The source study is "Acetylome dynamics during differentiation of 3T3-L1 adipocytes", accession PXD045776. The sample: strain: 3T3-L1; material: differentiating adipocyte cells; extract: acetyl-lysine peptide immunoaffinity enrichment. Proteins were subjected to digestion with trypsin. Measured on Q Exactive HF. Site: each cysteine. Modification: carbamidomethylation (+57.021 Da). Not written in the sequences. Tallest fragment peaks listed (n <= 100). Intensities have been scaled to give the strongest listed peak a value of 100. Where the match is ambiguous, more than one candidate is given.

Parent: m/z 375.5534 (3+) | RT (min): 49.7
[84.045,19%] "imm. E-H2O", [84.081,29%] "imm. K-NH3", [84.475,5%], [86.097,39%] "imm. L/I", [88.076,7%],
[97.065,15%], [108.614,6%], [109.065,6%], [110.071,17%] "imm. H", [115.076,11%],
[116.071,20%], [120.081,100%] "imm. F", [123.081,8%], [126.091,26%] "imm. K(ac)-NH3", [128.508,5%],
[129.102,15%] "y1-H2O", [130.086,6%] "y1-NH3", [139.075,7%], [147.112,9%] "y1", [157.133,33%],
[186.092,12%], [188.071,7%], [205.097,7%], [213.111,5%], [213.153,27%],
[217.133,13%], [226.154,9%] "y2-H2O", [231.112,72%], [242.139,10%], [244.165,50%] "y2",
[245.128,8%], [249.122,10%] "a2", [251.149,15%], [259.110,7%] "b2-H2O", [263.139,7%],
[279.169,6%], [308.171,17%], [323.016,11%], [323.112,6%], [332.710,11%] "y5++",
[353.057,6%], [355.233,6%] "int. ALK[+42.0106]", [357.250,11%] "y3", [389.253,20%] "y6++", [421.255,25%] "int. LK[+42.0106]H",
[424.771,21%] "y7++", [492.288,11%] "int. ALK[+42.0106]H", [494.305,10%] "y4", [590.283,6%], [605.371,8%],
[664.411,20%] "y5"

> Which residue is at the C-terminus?
The residue is lysine (K).

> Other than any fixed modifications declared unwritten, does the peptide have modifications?
Yes. Present: acetylation on K5.

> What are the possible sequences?
EFALK[+42.0106]HLPK (high, 99%)

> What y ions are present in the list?
y1, y2, y3, y4, y5, y6 and y7.